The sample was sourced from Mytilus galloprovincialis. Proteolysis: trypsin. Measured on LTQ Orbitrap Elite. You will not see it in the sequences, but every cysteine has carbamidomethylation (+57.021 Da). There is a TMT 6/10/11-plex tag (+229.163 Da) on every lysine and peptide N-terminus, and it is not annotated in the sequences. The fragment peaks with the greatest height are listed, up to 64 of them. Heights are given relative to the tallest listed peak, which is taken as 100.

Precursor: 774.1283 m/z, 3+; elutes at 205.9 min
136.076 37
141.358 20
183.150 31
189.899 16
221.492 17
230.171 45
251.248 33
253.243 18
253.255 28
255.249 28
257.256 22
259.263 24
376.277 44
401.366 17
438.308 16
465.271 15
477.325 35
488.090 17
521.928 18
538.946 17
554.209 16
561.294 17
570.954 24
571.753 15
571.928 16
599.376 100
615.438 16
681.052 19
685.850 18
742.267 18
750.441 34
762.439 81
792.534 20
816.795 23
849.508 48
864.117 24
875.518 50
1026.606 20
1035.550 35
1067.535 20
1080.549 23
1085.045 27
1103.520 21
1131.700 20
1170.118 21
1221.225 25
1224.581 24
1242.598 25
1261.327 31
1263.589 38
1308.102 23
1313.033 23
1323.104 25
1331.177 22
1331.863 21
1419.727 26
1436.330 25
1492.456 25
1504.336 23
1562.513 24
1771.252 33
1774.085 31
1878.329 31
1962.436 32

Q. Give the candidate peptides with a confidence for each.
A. {"GALQYLCPILLVCLTK": 0.99}

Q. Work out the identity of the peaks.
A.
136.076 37 immonium Y
141.358 20 unknown
183.150 31 unknown
189.899 16 unknown
221.492 17 unknown
230.171 45 cleaved tag
251.248 33 unknown
253.243 18 unknown
253.255 28 unknown
255.249 28 unknown
257.256 22 unknown
259.263 24 unknown
376.277 44 y1
401.366 17 unknown
438.308 16 unknown
465.271 15 unknown
477.325 35 y2
488.090 17 unknown
521.928 18 unknown
538.946 17 unknown
554.209 16 unknown
561.294 17 unknown
570.954 24 unknown
571.753 15 unknown
571.928 16 unknown
599.376 100 b4
615.438 16 unknown
681.052 19 unknown
685.850 18 unknown
742.267 18 unknown
750.441 34 y4
762.439 81 b5
792.534 20 unknown
816.795 23 unknown
849.508 48 y5
864.117 24 unknown
875.518 50 b6
1026.606 20 unknown
1035.550 35 b7
1067.535 20 unknown
1080.549 23 unknown
1085.045 27 unknown
1103.520 21 unknown
1131.700 20 unknown
1170.118 21 unknown
1221.225 25 unknown
1224.581 24 unknown
1242.598 25 unknown
1261.327 31 unknown
1263.589 38 unknown
1308.102 23 unknown
1313.033 23 unknown
1323.104 25 unknown
1331.177 22 unknown
1331.863 21 unknown
1419.727 26 unknown
1436.330 25 unknown
1492.456 25 unknown
1504.336 23 unknown
1562.513 24 unknown
1771.252 33 unknown
1774.085 31 unknown
1878.329 31 unknown
1962.436 32 unknown

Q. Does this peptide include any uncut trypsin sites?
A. Zero missed sites.